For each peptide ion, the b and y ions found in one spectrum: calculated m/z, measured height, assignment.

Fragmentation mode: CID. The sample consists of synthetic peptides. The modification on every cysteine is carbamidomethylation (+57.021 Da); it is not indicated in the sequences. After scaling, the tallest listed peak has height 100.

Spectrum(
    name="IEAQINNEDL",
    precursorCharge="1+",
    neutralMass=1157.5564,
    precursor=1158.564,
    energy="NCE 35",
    peak_mz=[376.171,442.230,490.214,555.314,604.257,669.357,717.341,783.400,845.400,912.442,916.437,1027.469,1045.480],
    I=[1,17,2,39,23,22,34,25,23,79,52,100,7],
    annotation=["y3+","b4+","y4+","b5+","y5+","b6+","y6+","b7+","y7+","b8+","y8+","b9+","y9+"]
)

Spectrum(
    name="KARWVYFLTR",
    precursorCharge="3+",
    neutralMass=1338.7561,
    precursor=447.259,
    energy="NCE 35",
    peak_mz=[175.119,195.129,268.663,271.664,276.167,321.198,350.195,356.240,389.251,399.729,402.729,476.264,532.806,536.319,542.320,570.819,583.329,606.338,641.388,699.382,804.452],
    I=[4,2,12,2,23,13,15,1,100,1,16,10,4,91,1,10,3,71,7,38,4],
    annotation=["y1+","y3++","y4++","b4++","y2+","b5++","y5++","b3+","y3+","y6++","b6++","b7++","b8++","y4+","b4+","y8++","b9++","y9++","b5+","y5+","b6+"]
)

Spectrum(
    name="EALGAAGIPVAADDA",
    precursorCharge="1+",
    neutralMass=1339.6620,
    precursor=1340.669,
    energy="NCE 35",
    peak_mz=[462.183,570.288,658.304,683.372,771.388,780.425,828.410,879.493,899.447,950.531,1021.568,1136.595,1140.589,1251.622],
    I=[2,3,100,20,3,3,7,11,4,9,9,6,9,12],
    annotation=["y5+","b7+","y7+","b8+","y8+","b9+","y9+","b10+","y10+","b11+","b12+","b13+","y13+","b14+"]
)

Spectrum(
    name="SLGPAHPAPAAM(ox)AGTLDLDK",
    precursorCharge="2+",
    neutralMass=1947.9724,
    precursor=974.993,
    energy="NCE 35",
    peak_mz=[375.224,490.251,563.294,603.335,660.346,704.383,730.372,731.383,761.404,762.380,787.885,832.441,844.427,846.425,874.935,899.473,901.941,1050.514,1117.546,1188.583,1218.604,1289.641,1386.693,1459.736,1523.752,1574.763,1687.847,1802.874],
    I=[5,5,41,3,3,3,5,21,5,8,3,8,3,13,36,5,13,3,8,5,26,5,100,8,5,13,5,3],
    annotation=["y3+","y4+","b6+","y5+","b7+","y6+","b16++","b8+","y7+","y15++","b17++","y8+","b18++","y17++","y18++","b10+","b19++","y10+","b12+","b13+","y12+","y13+","y14+","b16+","y15+","b17+","b18+","b19+"]
)

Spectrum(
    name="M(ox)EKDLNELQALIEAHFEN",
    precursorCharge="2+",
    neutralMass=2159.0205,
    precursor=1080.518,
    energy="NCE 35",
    peak_mz=[405.180,409.172,520.207,522.261,546.231,559.263,586.291,594.782,617.268,633.291,642.833,651.324,707.866,746.310,747.334,764.376,772.387,807.906,820.918,859.394,876.377,878.431,942.479,949.969,972.479,989.461,1007.000,1014.491,1043.516,1117.519,1171.574,1188.557,1284.658,1301.641,1413.701,1414.725,1527.744,1543.767,1614.804,1640.828,1751.863,1755.855,1883.950],
    I=[4,4,9,2,21,3,5,2,30,7,2,5,3,52,31,2,9,2,2,57,56,7,31,42,62,29,14,100,59,23,28,26,27,36,15,55,17,25,19,9,4,7,1],
    annotation=["b3+","y3+","b4+","y9++","y4+","b9++","y10++","b10++","y5+","b5+","y11++","b11++","b12++","y6+","b6+","y13++","b13++","b14++","y14++","y7+","b7+","y15++","y16++","b16++","y8+","b8+","y17++","b17++","y9+","b9+","y10+","b10+","y11+","b11+","y12+","b12+","y13+","b13+","b14+","y14+","b15+","y15+","y16+"]
)

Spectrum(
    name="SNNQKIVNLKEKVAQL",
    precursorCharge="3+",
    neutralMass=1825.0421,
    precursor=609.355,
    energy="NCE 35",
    peak_mz=[202.082,260.160,286.643,316.125,331.198,343.185,344.205,392.719,408.253,430.266,444.184,449.741,464.795,506.283,521.816,558.361,570.330,571.351,572.279,627.893,634.852,685.363,687.404,691.940,698.899,748.433,755.969,783.952,784.431,812.991,815.499,847.981,870.012,898.474,928.583,1011.558,1042.625,1139.653,1141.694],
    I=[16,8,1,7,8,7,4,5,16,8,24,11,16,16,47,25,27,92,95,32,21,41,81,43,20,40,43,65,100,88,48,59,5,20,12,29,9,3,4],
    annotation=["b2+","y2+","b5++","b3+","y3+","b6++","y6++","b7++","y7++","y4+","b4+","b8++","y8++","b9++","y9++","y5+","b10++","y10++","b5+","y11++","b11++","b6+","y6+","y12++","b12++","b13++","y13++","b14++","b7+","y14++","y7+","b15++","y15++","b8+","y8+","b9+","y9+","b10+","y10+"]
)

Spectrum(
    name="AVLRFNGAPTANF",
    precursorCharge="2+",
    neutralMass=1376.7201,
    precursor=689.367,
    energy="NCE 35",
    peak_mz=[280.129,351.166,440.298,514.288,549.267,587.366,604.315,606.828,620.304,653.849,677.325,701.409,758.431,791.368,829.468,926.521,938.437,1027.568,1094.538,1098.605,1212.648],
    I=[5,2,5,2,79,4,6,25,5,1,4,10,5,3,100,2,5,7,2,17,1],
    annotation=["y2+","y3+","b4+","b10++","y5+","b5+","y11++","b12++","y6+","y12++","y7+","b6+","b7+","y8+","b8+","b9+","y9+","b10+","y10+","b11+","b12+"]
)

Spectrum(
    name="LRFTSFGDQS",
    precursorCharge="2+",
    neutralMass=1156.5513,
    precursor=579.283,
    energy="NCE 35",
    peak_mz=[234.108,270.192,349.135,376.708,405.219,406.157,417.261,462.732,518.309,522.741,526.762,553.225,605.341,640.257,741.305,752.409,809.430,888.373,924.457,1052.516],
    I=[6,11,4,5,5,8,6,36,46,8,100,31,28,18,6,48,20,13,32,2],
    annotation=["y2+","b2+","y3+","b6++","b7++","y4+","b3+","b8++","b4+","y9++","b9++","y5+","b5+","y6+","y7+","b6+","b7+","y8+","b8+","b9+"]
)

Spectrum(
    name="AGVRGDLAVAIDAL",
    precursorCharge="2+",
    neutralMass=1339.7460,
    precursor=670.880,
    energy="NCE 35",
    peak_mz=[203.139,228.134,318.166,384.235,420.240,431.250,441.257,455.759,502.287,512.301,556.284,557.317,569.814,601.356,605.333,606.851,635.362,740.405,785.477,839.473,900.504,910.510,957.525,1023.595,1113.626,1138.621,1209.659],
    I=[1,2,8,2,8,6,1,34,21,31,21,8,92,12,100,3,6,15,3,62,1,37,2,31,1,6,2],
    annotation=["y2+","b3+","y3+","b4+","b9++","y4+","b5+","b10++","y5+","b11++","b6+","y11++","b12++","y6+","b13++","y12++","y13++","b8+","y8+","b9+","y9+","b10+","y10+","b11+","y11+","b12+","b13+"]
)

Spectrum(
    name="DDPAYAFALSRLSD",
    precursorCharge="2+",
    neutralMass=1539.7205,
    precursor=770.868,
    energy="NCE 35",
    peak_mz=[221.077,334.161,399.151,490.262,562.214,577.294,604.291,633.251,655.841,660.833,690.378,704.349,713.354,761.415,780.320,851.357,908.484,964.441,979.521,1051.473,1142.584,1207.574,1213.621,1320.658],
    I=[2,5,3,15,9,17,23,10,26,28,13,100,1,27,5,9,12,21,11,12,4,32,2,27],
    annotation=["y2+","y3+","b4+","y4+","b5+","y5+","b11++","b6+","y12++","b12++","y6+","b13++","y13++","y7+","b7+","b8+","y8+","b9+","y9+","b10+","y10+","b11+","y11+","b12+"]
)

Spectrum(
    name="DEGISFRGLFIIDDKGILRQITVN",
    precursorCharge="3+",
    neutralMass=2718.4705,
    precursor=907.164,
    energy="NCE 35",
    peak_mz=[302.098,415.182,488.248,561.783,571.356,574.320,618.325,628.870,674.867,686.383,730.421,732.380,742.925,799.467,805.384,843.505,853.941,873.001,882.452,929.543,938.994,956.589,958.054,975.489,995.536,1013.610,1036.105,1073.586,1109.639,1122.558,1137.616,1141.705,1153.155,1194.158,1209.697,1235.642,1238.208,1244.682,1256.732,1294.216,1348.726,1371.759,1463.753,1484.843,1578.780],
    I=[10,5,3,10,20,3,10,38,12,8,23,10,20,12,20,43,43,8,33,5,33,15,10,25,12,75,5,53,5,60,30,12,10,78,3,100,28,15,8,12,43,10,53,5,40],
    annotation=["b3+","b4+","b9++","b10++","y10++","y5+","b11++","y11++","b12++","y12++","y6+","b13++","y13++","y14++","b7+","y7+","b15++","y15++","b16++","y16++","b17++","y8+","y17++","b9+","b18++","y9+","y18++","b19++","y19++","b10+","b20++","y10+","y20++","b21++","y21++","b11+","y22++","b22++","y11+","b23++","b12+","y12+","b13+","y13+","b14+"]
)

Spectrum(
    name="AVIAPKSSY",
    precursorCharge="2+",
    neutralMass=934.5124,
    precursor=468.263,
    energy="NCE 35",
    peak_mz=[171.113,182.081,242.624,284.197,291.150,355.234,356.145,383.211,432.745,580.382,581.293,652.330,754.446,765.414],
    I=[25,4,2,29,4,37,7,66,2,1,81,55,10,100],
    annotation=["b2+","y1+","y4++","b3+","y5++","b4+","y3+","y7++","y8++","b6+","y5+","y6+","b8+","y7+"]
)